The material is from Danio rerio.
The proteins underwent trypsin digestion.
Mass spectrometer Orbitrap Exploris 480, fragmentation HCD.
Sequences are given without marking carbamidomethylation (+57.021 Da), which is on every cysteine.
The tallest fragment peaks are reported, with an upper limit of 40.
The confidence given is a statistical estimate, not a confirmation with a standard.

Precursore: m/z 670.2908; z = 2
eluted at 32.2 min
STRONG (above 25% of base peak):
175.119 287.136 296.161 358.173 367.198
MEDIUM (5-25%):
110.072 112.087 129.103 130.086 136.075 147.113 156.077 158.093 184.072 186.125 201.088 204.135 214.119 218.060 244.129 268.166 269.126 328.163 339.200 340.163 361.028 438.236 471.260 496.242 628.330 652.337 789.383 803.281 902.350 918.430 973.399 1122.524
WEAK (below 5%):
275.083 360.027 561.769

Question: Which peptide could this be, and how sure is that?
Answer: GCGFEHDVAYGK
Assignment confidence: 99%

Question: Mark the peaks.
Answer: y1+ 147.11, y2+ 204.14, y3+ 367.20, y4+ 438.24, y6+ 652.34, y7+ 789.38, y8+ 918.43, y10+ 1122.52, y10++ 561.77, b2+ 218.06, b3+ 275.08, b7+ 803.28, b8+ 902.35, y1-H2O+ 129.10, y1-NH3+ 130.09, y2-H2O+ 186.13, immonium H 110.07, immonium Y 136.08

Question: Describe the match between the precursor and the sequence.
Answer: With a calculated m/z of 670.2904, the error comes to +0.6 ppm.

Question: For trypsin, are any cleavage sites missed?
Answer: No, none.